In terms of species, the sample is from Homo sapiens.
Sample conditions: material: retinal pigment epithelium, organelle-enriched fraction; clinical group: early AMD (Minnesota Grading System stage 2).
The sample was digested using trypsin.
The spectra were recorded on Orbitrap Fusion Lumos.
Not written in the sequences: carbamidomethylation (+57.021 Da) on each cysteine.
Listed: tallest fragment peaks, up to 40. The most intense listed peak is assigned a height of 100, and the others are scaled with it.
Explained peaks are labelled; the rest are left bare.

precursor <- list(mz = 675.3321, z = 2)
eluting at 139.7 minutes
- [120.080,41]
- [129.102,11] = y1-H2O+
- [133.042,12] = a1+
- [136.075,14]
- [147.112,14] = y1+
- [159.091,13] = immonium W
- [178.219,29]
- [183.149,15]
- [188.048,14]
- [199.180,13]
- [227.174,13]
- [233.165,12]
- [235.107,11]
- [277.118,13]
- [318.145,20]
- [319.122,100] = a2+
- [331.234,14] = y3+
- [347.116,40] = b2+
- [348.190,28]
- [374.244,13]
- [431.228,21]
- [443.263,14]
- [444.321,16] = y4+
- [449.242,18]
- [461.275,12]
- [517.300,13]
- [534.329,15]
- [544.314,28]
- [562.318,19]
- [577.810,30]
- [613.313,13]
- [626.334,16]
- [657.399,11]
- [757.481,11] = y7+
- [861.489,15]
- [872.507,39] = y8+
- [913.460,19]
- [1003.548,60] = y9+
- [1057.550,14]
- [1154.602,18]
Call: CWMDALELALK
Reliability: 99%
Modifications: only the fixed ones; Precursor error: -1.7 ppm; Matched intensity: 39%; Cleavages seen: 6 of 10; Taxon: Homo sapiens; Order taken from the database: C1-W2, A5-E7, A9-L10